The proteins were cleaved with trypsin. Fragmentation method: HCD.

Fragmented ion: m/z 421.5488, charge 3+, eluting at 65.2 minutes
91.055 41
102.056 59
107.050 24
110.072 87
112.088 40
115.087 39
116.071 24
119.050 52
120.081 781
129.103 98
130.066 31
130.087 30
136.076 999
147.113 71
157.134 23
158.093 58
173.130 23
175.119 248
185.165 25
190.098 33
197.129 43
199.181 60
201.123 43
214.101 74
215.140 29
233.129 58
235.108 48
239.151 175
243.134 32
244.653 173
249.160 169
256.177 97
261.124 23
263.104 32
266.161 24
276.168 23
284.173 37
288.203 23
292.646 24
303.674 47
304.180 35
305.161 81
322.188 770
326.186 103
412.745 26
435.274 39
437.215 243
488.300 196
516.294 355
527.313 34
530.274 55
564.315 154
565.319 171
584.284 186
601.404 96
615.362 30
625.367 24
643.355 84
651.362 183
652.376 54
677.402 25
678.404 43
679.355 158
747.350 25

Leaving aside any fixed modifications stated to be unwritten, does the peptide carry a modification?
None.

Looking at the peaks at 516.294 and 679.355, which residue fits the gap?
The difference is 163.061, which corresponds to tyrosine (Y), residue mass 163.063.

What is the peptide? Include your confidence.
VRPYYFDFR
Posterior probability: 99%
Close rivals: none in contention

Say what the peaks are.
175.12 -> y_1 | 322.19 -> y_2 | 437.22 -> y_3 | 584.28 -> y_4 | 292.65 -> y_4++ | 747.35 -> y_5 | 256.18 -> b_2 | 516.29 -> b_4 | 679.36 -> b_5 | 158.09 -> y_1-NH3 | 304.18 -> y_2-H2O | 305.16 -> y_2-NH3 | 239.15 -> b_2-NH3 | 488.30 -> a_4 | 651.36 -> a_5 | 233.13 -> internal-PY-CO | 235.11 -> internal-FD-CO | 261.12 -> internal-PY | 263.10 -> internal-FD | 112.09 -> immonium R-NH3 | 120.08 -> immonium F | 136.08 -> immonium Y

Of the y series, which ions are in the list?
y1, y2, y3, y4 and y5.